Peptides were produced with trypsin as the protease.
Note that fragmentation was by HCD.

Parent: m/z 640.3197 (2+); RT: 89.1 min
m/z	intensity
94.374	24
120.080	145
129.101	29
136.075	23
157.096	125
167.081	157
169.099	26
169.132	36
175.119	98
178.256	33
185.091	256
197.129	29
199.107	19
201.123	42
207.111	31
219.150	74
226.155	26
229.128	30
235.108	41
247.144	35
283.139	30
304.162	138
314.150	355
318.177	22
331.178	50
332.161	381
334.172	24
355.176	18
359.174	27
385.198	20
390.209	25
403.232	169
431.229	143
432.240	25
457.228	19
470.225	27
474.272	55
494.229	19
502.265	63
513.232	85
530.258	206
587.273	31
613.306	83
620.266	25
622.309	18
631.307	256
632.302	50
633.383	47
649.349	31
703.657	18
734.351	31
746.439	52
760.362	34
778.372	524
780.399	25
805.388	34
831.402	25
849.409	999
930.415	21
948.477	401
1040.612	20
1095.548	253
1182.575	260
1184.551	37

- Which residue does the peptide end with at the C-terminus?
  Arginine (R).

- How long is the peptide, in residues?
  Length: 11 residues.

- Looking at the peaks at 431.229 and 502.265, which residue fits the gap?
  A residue mass of 71.037, that of alanine (A), matches the observed gap of 71.036.

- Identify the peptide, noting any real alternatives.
  PSFVAFTPEER - 99%

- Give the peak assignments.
  120.08 is F immonium | 157.10 is a(2) | 167.08 is b(2)-H2O | 175.12 is y(1) | 185.09 is b(2) | 199.11 is internal TP | 207.11 is internal SF-CO | 219.15 is internal FV-CO | 235.11 is internal SF | 247.14 is internal FV | 304.16 is y(2) | 314.15 is b(3)-H2O | 332.16 is b(3) | 403.23 is a(4) | 431.23 is b(4) | 474.27 is a(5) | 502.27 is b(5) | 513.23 is y(4)-NH3 | 530.26 is y(4) | 631.31 is y(5) | 760.36 is y(6)-H2O | 778.37 is y(6) | 831.40 is y(7)-H2O | 849.41 is y(7) | 948.48 is y(8) | 1095.55 is y(9) | 1182.58 is y(10)

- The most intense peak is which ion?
  For m/z 849.409, the assignment is y(7): the last 7 residues (AFTPEER), charge 1+.

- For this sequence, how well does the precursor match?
  The computed m/z is 640.3195; the error is therefore +0.3 ppm.